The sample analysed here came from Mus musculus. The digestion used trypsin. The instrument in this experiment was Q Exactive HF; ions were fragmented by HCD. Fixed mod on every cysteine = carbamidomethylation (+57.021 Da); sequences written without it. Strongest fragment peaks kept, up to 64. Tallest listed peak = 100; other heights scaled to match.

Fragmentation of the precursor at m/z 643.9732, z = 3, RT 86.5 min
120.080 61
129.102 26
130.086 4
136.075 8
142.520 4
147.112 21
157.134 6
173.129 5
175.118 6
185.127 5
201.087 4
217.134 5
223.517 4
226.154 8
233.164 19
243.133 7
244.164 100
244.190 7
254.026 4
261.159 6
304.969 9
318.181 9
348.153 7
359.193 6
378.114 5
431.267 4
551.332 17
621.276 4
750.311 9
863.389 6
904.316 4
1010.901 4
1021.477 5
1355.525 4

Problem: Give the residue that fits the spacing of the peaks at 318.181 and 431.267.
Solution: The difference is 113.086, which corresponds to leucine or isoleucine (L/I), residue mass 113.084.

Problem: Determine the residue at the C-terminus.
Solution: K = lysine.

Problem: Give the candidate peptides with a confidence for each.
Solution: LFGLFEAMSAIEMMDPK
Estimated confidence: almost certain, 99%

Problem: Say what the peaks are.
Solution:
| m/z | ion |
|---|---|
| 120.08 | F immonium |
| 129.10 | y1-H2O |
| 130.09 | y1-NH3 |
| 147.11 | y1 |
| 157.13 | int(AI-CO) |
| 185.13 | int(AI) |
| 201.09 | int(EA) |
| 226.15 | y2-H2O |
| 233.16 | a2 |
| 243.13 | int(IE) |
| 244.16 | y2 |
| 261.16 | b2 |
| 318.18 | b3 |
| 348.15 | int(FEA) |
| 359.19 | y3 |
| 378.11 | int(MMD) |
| 431.27 | b4 |
| 621.28 | y5 |
| 750.31 | y6 |
| 863.39 | y7 |
| 1021.48 | y9 |

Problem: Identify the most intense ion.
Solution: What appears at m/z 244.164 is y2, namely the last 2 residues (PK), charge 1+.